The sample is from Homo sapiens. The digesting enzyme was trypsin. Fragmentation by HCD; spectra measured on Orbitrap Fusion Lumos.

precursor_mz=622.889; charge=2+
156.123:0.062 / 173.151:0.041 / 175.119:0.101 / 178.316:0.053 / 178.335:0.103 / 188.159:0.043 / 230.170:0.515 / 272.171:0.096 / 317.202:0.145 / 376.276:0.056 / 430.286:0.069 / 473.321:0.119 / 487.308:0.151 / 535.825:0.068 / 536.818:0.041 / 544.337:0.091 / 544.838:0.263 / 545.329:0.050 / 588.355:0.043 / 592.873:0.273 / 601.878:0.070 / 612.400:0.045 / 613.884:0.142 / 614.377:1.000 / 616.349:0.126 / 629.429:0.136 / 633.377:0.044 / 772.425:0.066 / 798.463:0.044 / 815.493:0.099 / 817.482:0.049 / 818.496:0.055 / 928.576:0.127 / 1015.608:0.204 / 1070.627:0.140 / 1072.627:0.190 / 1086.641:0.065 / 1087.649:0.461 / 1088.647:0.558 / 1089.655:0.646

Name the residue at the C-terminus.
Arginine (R).

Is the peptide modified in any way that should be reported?
Yes, the peptide is modified: a TMT 6/10/11-plex tag on the N-terminus and a TMT 6/10/11-plex tag on K5.

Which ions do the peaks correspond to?
y1 175.12, intact tag 230.17, y2 272.17, b1 317.20, b2 430.29, b3 487.31, a4 588.36, y3-NH3 612.40, parent-H2O 2+ 613.88, parent-NH3 2+ 614.38, b4 616.35, y3 629.43, y5-NH3 798.46, y5 815.49, y6 928.58

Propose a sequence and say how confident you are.
(tmt)-SLGEK(tmt)PR (very high)